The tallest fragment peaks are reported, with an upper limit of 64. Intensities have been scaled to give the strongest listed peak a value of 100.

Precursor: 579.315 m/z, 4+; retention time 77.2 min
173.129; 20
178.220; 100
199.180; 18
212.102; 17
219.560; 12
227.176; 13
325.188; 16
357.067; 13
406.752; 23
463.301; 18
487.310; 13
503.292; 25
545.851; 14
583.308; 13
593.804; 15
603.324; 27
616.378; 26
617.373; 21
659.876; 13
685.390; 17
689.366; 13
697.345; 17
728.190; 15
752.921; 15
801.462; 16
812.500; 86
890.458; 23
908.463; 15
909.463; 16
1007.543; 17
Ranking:
1) LVHLPSC[Carbamidomethyl]TVFSNFPVIK[GG]NK (strong, 90%)
Chemical formula: C106H168N28O28S
Calculated mass: 2313.2304 Da
Explained intensity: 35%
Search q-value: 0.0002
Source protein: U3 small nucleolar RNA-associated protein 18 homolog (UTP18, Q9Y5J1)
Position in protein: 501-519
Taxon: Homo sapiens
Neutral mass: 2313.231 Da
Order taken from the database: L1-L4, P5-T8, V9-F13, P14-V15, K17-K19
Ions assigned: y6++ 406.75; b4 463.30; y3 503.29; y4 616.38; y6 812.50; b8-H2O 890.46; b8 908.46; b8 iso1 909.46

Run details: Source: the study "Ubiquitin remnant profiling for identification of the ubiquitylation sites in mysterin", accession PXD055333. This one is from Homo sapiens. Digestion of the proteins employed trypsin. Fragmentation by HCD; spectra measured on Orbitrap Fusion Lumos.